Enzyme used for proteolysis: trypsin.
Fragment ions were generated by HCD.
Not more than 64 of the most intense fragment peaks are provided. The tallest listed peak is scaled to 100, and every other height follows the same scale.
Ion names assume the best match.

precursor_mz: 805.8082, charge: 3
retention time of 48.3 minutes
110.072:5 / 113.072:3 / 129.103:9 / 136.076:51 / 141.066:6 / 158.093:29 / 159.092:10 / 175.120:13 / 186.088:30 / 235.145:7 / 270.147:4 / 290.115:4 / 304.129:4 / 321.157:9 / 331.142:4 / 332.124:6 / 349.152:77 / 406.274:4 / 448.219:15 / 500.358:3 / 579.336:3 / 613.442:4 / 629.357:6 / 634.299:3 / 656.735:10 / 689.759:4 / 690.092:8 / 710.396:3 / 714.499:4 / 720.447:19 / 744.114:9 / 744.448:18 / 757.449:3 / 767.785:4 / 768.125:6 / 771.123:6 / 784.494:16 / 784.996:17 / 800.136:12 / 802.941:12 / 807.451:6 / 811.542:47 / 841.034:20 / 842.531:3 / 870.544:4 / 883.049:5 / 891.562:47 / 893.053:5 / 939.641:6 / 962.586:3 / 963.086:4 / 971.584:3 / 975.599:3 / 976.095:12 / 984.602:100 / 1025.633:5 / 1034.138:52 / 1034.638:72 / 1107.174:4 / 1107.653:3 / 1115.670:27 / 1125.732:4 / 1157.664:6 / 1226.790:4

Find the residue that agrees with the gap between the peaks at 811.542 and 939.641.
The two peaks differ by 128.099; this matches lysine (K), residue mass 128.095.

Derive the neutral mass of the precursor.
In daltons, 2414.403, from (m/z − 1.00728) × 3.

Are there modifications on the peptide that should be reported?
None to report.

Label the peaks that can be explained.
mz,ion
175.120,y1
500.358,y4
613.442,y5
811.542,y7
406.274,y7++
939.641,y8
720.447,y12++
784.494,y13++
841.034,y14++
891.562,y15++
984.602,y16++
1034.138,y17++
689.759,y17+++
1115.670,y18++
744.114,y18+++
186.088,b2
349.152,b3
448.219,b4
634.299,b5
802.941,b13++
883.049,y15-NH3++
975.599,y16-H2O++
976.095,y16-NH3++
1025.633,y17-NH3++
331.142,b3-H2O
332.124,b3-NH3
158.093,a2
321.157,a3
800.136,precursor-NH3+++
136.076,immonium Y
159.092,immonium W
690.092,y17+++ isotope
744.448,y18+++ isotope
784.996,y13++ isotope
1034.638,y17++ isotope

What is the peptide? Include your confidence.
* NAYVWTLKGRTWKPTLVILR	99%